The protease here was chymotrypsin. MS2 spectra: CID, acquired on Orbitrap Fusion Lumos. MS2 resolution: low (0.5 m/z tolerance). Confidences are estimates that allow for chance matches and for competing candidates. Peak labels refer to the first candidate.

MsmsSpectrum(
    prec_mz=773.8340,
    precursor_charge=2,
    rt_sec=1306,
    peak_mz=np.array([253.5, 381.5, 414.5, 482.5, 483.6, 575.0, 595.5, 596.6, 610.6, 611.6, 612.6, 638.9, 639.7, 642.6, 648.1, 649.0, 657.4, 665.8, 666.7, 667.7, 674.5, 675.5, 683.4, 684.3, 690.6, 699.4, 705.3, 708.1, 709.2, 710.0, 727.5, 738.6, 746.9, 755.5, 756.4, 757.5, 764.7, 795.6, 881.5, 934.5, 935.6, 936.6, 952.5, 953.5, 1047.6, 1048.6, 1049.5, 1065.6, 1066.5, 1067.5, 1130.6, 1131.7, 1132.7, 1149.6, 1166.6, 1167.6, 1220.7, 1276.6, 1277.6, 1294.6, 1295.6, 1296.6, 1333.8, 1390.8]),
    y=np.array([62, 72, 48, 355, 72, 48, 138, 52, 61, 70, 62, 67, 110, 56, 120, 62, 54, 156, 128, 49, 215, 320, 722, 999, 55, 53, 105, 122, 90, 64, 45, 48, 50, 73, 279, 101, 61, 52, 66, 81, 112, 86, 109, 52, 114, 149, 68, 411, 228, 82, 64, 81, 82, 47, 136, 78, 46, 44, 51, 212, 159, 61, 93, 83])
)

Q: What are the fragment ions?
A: [(253.5, "y2"), (381.5, "y3"), (482.5, "y4"), (483.6, "y4 iso1"), (595.5, "y5"), (596.6, "y5 iso1"), (795.6, "y7"), (881.5, "b9"), (934.5, "b10-H2O"), (935.6, "b10-NH3"), (952.5, "b10"), (953.5, "b10 iso1"), (1047.6, "b11-H2O"), (1048.6, "b11-NH3"), (1049.5, "b11-NH3 iso1"), (1065.6, "b11"), (1066.5, "b11 iso1"), (1130.6, "y10"), (1149.6, "b12-NH3"), (1166.6, "b12"), (1167.6, "b12 iso1"), (1276.6, "b13-H2O"), (1277.6, "b13-NH3"), (1294.6, "b13"), (1295.6, "b13 iso1")]

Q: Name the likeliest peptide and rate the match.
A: SNGTGSTM[+15.9949]EALTQAY
Conf.: 0.99

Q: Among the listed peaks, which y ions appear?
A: y2, y3, y4, y5, y7 and y10.

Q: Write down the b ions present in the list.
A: b9, b10, b11, b12 and b13.

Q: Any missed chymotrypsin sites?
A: Total missed: 1 (after L11).